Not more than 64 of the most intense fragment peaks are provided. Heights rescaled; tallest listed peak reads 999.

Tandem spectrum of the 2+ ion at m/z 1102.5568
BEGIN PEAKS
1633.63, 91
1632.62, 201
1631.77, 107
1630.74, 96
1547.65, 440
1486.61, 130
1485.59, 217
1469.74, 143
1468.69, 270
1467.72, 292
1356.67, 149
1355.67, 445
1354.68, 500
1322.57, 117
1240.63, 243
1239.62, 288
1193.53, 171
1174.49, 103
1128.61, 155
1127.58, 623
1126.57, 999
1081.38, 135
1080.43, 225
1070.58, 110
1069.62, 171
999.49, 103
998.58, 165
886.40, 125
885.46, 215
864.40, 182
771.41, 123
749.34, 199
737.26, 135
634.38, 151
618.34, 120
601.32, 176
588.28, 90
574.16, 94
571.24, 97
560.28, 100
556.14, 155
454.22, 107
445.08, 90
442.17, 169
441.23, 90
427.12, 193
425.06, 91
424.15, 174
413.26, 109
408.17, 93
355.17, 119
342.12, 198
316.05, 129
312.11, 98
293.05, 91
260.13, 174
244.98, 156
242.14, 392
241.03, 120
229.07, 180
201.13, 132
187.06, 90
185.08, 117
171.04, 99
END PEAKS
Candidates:
- EEADEYIDIGALNGIFVLGR(+10) - 99%
Modified residues: a heavy SILAC label on R20; Theoretical neutral mass: 2203.1036 Da; Explained intensity: 56%; Backbone bonds with an ion: 15 of 19; Protein match: ATP-citrate synthase (ACLY, P53396); Location: 1046-1065; Protein's organism: Homo sapiens; Observed mass: 2203.099 Da; Residues the ladder does not order: E1-D4, G14-I15
What each peak is:
| m/z | ion |
|---|---|
| 185.08 | y1 +R(+10) |
| 242.14 | y2 +G |
| 355.17 | y3 +L |
| 454.22 | y4 +V |
| 601.32 | y5 +F |
| 771.41 | y7 +GI |
| 885.46 | y8 +N |
| 998.58 | y9 +L |
| 1069.62 | y10 +A |
| 1126.57 | y11 +G |
| 1239.62 | y12 +I |
| 1354.68 | y13 +D |
| 1467.72 | y14 +I |
| 1630.74 | y15 +Y |
| 445.08 | b4 |
| 574.16 | b5 +E |
| 737.26 | b6 +Y |
| 241.03 | b2-H2O |
| 312.11 | b3-H2O |
| 427.12 | b4-H2O |
| 556.14 | b5-H2O |
| 886.40 | y8+i |
| 999.49 | y9+i |
| 1070.58 | y10+i |
| 1127.58 | y11+i |
| 1240.63 | y12+i |
| 1355.67 | y13+i |
| 1468.69 | y14+i |
| 1631.77 | y15+i |

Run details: Source species: Homo sapiens. Tandem mass spectra were obtained on Orbitrap Fusion. MS2 resolution: low (0.5 m/z tolerance).